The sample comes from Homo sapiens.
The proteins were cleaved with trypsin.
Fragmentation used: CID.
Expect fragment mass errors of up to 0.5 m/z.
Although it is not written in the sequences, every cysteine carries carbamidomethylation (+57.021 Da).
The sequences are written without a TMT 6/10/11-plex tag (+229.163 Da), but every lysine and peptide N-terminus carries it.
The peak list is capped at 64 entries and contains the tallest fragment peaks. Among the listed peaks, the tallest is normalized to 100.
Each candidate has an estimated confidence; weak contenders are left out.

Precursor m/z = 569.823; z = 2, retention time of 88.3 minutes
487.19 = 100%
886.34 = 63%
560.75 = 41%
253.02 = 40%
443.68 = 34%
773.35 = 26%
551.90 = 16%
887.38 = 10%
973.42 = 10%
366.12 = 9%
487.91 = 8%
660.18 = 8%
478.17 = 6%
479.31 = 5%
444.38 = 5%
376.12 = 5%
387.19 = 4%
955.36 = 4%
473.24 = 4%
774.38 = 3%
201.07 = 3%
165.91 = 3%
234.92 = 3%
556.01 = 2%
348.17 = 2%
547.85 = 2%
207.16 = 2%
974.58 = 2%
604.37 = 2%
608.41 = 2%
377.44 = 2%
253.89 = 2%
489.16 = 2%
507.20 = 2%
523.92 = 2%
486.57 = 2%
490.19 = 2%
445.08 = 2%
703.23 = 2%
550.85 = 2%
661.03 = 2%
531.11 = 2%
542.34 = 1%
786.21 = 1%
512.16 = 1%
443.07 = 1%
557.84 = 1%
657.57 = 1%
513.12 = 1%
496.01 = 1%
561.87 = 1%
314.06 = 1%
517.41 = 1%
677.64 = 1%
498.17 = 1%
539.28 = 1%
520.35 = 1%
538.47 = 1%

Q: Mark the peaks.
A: y1 at 165.91 | y2 at 253.02 | y3 at 366.12 | b4 at 660.18 | b5 at 773.35 | b6 at 886.34 | b7 at 973.42 | y2-H2O at 234.92 | y3-H2O at 348.17 | b7-H2O at 955.36 | prec-H2O++ at 560.75 | b4 isotope at 661.03 | b5 isotope at 774.38 | b6 isotope at 887.38 | b7 isotope at 974.58

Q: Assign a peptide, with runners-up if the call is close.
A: MGIEILSF
How sure: 99%
Runners-up: -

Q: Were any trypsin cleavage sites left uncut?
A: Missed cleavages: none.

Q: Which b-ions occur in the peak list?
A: b4, b5, b6 and b7.

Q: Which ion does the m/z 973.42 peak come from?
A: For m/z 973.42, the assignment is b7: the first 7 residues (MGIEILS), charge 1+.

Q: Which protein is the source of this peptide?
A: Flotillin-2 (FLOT2, Q14254), residues 145 to 152.